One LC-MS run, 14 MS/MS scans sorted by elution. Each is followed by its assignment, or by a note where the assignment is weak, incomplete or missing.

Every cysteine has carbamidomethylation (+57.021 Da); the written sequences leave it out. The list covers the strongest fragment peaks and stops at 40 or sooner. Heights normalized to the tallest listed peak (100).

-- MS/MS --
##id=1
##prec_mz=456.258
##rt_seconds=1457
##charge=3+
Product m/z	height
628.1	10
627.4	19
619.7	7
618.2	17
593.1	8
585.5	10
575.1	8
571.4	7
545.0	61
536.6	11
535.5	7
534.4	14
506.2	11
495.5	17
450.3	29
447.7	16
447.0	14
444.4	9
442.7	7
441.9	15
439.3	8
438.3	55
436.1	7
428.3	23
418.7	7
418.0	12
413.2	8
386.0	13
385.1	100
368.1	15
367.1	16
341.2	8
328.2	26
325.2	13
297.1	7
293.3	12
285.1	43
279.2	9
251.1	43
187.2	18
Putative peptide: DYVKISADKKSL
Reliability: 99%
Other possibilities: none
Interpreted peaks: 251.1 is a(2), 279.2 is b(2), 447.0 is b(8)++, 450.3 is precursor-H2O+++, 495.5 is y(9)++, 506.2 is b(4), 545.0 is y(10)++, 575.1 is b(10)++

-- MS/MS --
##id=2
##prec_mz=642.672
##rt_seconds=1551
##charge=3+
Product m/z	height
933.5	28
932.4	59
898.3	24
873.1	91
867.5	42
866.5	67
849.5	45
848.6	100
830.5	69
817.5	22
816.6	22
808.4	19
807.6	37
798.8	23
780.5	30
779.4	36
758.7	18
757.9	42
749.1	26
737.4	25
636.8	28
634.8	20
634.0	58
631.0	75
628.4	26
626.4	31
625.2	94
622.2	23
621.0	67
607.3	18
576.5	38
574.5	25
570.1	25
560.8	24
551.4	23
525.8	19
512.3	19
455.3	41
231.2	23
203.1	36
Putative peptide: MVTERTVDKSTGKPTLY
Reliability: 99%
Other possibilities: none
Interpreted peaks: 203.1 is a(2), 231.2 is b(2), 574.5 is b(10)++, 625.2 is b(11)++, 636.8 is precursor-H2O+++, 779.4 is y(7), 807.6 is b(15)-H2O++, 816.6 is b(15)++, 848.6 is y(15)++, 866.5 is y(8), 867.5 is y(8) 13C, 873.1 is b(16)++, 898.3 is y(16)++, 932.4 is b(8), 933.5 is b(8) 13C

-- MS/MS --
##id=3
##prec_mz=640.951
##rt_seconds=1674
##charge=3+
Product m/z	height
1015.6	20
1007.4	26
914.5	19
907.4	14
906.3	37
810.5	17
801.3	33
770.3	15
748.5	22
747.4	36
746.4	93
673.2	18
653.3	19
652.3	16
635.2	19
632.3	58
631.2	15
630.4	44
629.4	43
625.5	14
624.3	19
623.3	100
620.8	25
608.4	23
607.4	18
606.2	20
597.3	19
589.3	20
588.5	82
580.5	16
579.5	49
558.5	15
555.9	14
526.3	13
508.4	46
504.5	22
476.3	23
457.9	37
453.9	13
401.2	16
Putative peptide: RAQVGCEITCPENSHY
Reliability: 90%
Other possibilities: none
Interpreted peaks: 401.2 is b(7)++, 453.9 is y(7)++, 457.9 is b(8)++, 504.5 is y(8)++, 508.4 is b(9)++, 588.5 is b(10)++, 635.2 is precursor-H2O+++, 746.4 is y(6), 747.4 is y(6) 13C, 801.3 is b(7), 906.3 is y(7), 907.4 is y(7) 13C, 914.5 is b(8), 1007.4 is y(8), 1015.6 is b(9)

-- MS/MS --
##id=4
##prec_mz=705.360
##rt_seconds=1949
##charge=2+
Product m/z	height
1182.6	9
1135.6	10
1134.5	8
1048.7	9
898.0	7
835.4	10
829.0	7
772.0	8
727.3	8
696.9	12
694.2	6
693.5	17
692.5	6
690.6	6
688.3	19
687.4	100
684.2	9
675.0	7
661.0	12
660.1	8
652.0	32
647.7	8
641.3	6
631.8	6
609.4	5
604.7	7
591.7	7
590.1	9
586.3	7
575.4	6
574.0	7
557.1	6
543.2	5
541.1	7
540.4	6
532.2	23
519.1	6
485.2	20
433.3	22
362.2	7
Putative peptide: KFEGIACEISKQ
Reliability: 90%
Other possibilities: none
Interpreted peaks: 362.2 is y(3), 575.4 is b(5), 586.3 is y(5)-H2O, 641.3 is y(11)++, 835.4 is y(7), 1048.7 is b(9), 1134.5 is y(10), 1135.6 is b(10)

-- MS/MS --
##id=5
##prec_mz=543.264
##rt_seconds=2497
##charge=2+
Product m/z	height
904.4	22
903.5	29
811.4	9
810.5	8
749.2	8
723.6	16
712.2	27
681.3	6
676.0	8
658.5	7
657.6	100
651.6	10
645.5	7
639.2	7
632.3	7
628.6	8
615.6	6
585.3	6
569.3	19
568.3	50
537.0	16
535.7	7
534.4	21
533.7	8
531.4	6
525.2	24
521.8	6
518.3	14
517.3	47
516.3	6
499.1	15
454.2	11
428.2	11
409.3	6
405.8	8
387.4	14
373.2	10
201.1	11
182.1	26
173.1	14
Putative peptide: SSVTAADTAVY as its M+1 isotope
Reliability: 99%
Other possibilities: none
Interpreted peaks: 182.1 is y(1), 428.2 is b(5)-H2O, 517.3 is b(6), 518.3 is b(6) 13C, 533.7 is precursor-H2O++, 568.3 is y(5), 569.3 is y(5) 13C, 632.3 is b(7), 811.4 is y(8), 903.5 is b(10)

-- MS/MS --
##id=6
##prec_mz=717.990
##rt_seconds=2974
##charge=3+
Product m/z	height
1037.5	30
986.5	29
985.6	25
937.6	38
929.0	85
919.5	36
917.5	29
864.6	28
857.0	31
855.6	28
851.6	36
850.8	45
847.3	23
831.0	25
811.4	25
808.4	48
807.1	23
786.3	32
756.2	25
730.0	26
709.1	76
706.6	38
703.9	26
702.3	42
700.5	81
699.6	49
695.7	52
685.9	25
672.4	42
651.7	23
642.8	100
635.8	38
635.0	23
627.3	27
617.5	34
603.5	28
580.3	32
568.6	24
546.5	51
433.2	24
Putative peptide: NYPHTSVTDVTQNNFHNY as its M+1 isotope
Reliability: 90%
Other possibilities: none
Interpreted peaks: 433.2 is y(3), 568.6 is y(9)++, 580.3 is y(4), 672.4 is b(12)++, 700.5 is b(6), 786.3 is b(14)++, 808.4 is y(6), 811.4 is y(14)-H2O++, 937.6 is y(16)++, 985.6 is b(17)++, 1037.5 is y(8)

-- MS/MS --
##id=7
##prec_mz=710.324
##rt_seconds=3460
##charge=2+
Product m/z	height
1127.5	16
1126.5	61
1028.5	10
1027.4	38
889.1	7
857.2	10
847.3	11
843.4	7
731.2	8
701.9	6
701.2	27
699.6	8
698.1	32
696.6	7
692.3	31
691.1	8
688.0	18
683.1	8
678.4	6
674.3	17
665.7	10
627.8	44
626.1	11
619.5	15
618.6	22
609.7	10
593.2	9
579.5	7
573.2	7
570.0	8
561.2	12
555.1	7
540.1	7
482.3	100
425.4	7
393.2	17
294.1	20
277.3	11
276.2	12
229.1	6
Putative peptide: SN(deam)ATTDEHGLVQF
Reliability: 60%
Other possibilities: none
Interpreted peaks: 276.2 is y(2)-H2O, 294.1 is y(2), 393.2 is y(3), 573.2 is b(6)-H2O, 627.8 is b(12)++, 692.3 is a(7), 701.2 is precursor-H2O++, 857.2 is b(8), 1027.4 is b(10), 1126.5 is b(11), 1127.5 is b(11) 13C

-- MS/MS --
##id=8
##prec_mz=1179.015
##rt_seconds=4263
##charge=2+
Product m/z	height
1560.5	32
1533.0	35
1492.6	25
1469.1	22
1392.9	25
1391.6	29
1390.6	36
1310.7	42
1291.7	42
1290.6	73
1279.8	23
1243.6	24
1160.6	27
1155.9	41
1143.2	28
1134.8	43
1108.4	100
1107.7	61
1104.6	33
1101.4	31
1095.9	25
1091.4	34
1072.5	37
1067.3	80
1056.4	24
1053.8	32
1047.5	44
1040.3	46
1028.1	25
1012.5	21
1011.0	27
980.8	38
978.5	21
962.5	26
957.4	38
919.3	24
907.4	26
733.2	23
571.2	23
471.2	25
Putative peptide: IKDAM(ox)ICAGASGVSSCMGDSGGPL
Reliability: 90%
Other possibilities: none
Interpreted peaks: 733.2 is y(8) or b(15)++, 919.3 is b(8), 962.5 is y(10)-H2O, 1047.5 is b(10), 1067.3 is y(11), 1134.8 is b(11), 1290.6 is b(13), 1291.7 is b(13) 13C, 1310.7 is y(14)

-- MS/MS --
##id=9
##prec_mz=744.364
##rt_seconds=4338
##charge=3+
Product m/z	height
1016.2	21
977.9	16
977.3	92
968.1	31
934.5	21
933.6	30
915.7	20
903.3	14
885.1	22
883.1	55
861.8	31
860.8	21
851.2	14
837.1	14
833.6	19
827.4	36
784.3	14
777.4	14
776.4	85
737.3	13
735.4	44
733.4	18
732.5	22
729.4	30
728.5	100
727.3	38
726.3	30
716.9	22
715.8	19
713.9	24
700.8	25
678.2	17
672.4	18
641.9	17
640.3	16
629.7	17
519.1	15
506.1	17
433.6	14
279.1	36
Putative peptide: HSGSDMVQAERSGIPIVTSPY
Reliability: 90%
Other possibilities: none
Interpreted peaks: 279.1 is y(2), 728.5 is b(14)++, 776.4 is y(7), 777.4 is y(7) 13C, 833.6 is b(16)++, 883.1 is b(17)++, 933.6 is b(18)++, 968.1 is b(19)-H2O++, 977.3 is b(19)++

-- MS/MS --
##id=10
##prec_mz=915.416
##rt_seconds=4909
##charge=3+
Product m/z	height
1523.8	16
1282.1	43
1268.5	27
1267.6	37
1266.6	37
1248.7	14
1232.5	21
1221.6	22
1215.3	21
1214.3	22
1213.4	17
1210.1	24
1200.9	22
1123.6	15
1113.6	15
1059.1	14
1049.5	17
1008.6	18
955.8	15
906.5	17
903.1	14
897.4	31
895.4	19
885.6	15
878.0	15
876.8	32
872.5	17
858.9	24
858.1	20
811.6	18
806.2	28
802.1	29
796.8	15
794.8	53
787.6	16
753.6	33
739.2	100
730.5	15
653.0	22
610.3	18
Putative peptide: TQPPSVSGSPGQSVTISCTGTSSDVGSY as its M+1 isotope
Reliability: 55%
Other possibilities: none
Interpreted peaks: 610.3 is b(6), 753.6 is b(16)-H2O++, 806.2 is b(17)++, 872.5 is y(9), 876.8 is b(18)-H2O++, 1059.1 is b(22)++, 1123.6 is b(12), 1523.8 is b(16)

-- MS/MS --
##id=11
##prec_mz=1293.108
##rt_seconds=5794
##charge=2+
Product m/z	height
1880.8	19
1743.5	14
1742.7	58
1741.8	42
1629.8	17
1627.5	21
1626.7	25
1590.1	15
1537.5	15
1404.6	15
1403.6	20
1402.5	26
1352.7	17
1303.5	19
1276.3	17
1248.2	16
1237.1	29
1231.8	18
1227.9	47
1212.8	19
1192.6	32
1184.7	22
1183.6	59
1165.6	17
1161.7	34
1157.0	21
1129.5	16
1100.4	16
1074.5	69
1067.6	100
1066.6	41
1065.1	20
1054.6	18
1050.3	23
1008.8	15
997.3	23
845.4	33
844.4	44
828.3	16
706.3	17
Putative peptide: IPLDPVAGYKEPACDDPDTEQAAL
Reliability: 90%
Other possibilities: none
Interpreted peaks: 706.3 is b(7), 844.4 is y(8), 1054.6 is b(10), 1065.1 is y(20)-H2O++, 1074.5 is y(10), 1165.6 is b(11)-H2O, 1183.6 is b(11), 1184.7 is b(11) 13C, 1402.5 is y(13), 1403.6 is y(13) 13C, 1626.7 is b(15), 1627.5 is b(15) 13C, 1741.8 is b(16)

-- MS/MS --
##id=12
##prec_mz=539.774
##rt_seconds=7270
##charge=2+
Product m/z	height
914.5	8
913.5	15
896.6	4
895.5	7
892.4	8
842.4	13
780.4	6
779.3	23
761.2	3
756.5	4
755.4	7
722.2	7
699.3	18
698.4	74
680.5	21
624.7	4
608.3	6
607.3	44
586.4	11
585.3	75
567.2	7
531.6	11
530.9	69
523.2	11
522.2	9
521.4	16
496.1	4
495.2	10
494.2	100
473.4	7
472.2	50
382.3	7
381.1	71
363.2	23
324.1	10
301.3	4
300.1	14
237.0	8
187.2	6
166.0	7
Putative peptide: SVLGDILGSAM(ox)
Reliability: 99%
Other possibilities: none
Interpreted peaks: 166.0 is y(1), 187.2 is b(2), 237.0 is y(2), 300.1 is b(3), 324.1 is y(3), 363.2 is y(4)-H2O, 381.1 is y(4), 382.3 is y(4) 13C, 472.2 is b(5), 473.4 is b(5) 13C, 494.2 is y(5), 495.2 is y(5) 13C, 530.9 is precursor-H2O++, 531.6 is precursor-NH3++, 567.2 is b(6)-H2O, 585.3 is b(6), 586.4 is b(6) 13C, 607.3 is y(6), 608.3 is y(6) 13C, 680.5 is b(7)-H2O, 698.4 is b(7), 699.3 is b(7) 13C, 722.2 is y(7), 755.4 is b(8), 756.5 is b(8) 13C, 761.2 is y(8)-H2O, 779.3 is y(8), 780.4 is y(8) 13C, 842.4 is b(9), 892.4 is y(9), 895.5 is b(10)-H2O, 896.6 is b(10)-H2O 13C, 913.5 is b(10), 914.5 is b(10) 13C

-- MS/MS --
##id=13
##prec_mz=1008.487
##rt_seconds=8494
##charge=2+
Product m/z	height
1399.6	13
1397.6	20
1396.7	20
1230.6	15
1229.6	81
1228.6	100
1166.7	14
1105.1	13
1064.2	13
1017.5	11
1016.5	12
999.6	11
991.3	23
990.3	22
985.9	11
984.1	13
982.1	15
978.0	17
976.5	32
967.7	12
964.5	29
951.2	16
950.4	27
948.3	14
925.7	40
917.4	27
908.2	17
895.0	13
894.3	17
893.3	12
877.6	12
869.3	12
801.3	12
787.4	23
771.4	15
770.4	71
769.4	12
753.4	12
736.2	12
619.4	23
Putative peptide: NLQNM(ox)GLPDFHIPENLF as its M+1 isotope
Reliability: 75%
Other possibilities: NLQNM(ox)GLPDFHIPEN(deam)LF (prob. 10%)
The extra dalton could be deamidation or an isotope peak.
Interpreted peaks under the best match: 619.4 is y(5), 769.4 is b(7)-H2O, 770.4 is b(7)-NH3, 771.4 is b(7)-NH3 13C, 787.4 is b(7), 869.3 is y(7), 925.7 is b(16)++, 1016.5 is y(8), 1228.6 is y(10), 1229.6 is y(10) 13C, 1396.7 is b(12), 1397.6 is b(12) 13C

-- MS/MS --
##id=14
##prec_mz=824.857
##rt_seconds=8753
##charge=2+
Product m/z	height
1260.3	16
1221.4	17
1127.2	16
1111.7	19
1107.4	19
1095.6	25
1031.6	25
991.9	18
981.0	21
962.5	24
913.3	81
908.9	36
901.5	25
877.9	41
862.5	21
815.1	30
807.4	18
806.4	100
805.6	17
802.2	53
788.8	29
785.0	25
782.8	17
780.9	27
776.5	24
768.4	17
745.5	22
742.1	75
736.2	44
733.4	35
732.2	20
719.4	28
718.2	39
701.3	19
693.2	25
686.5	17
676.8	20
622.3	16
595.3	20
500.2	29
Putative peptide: SFDATTLDDN(deam)GTMLF
Reliability: 25%
Other possibilities: none
Interpreted peaks: 595.3 is a(6), 718.2 is b(7)-H2O, 736.2 is b(7), 913.3 is y(8), 1221.4 is b(12)-H2O

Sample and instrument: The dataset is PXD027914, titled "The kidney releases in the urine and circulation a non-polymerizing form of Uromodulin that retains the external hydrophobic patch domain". Sampled organism(s): Homo sapiens. Experimental condition: method: Orbitrap Fusion Lumos, chymotrypsin digest, CID. The digest was prepared with chymotrypsin. Method used for fragmentation: CID. The fragment scans are low resolution (about ±0.5 m/z).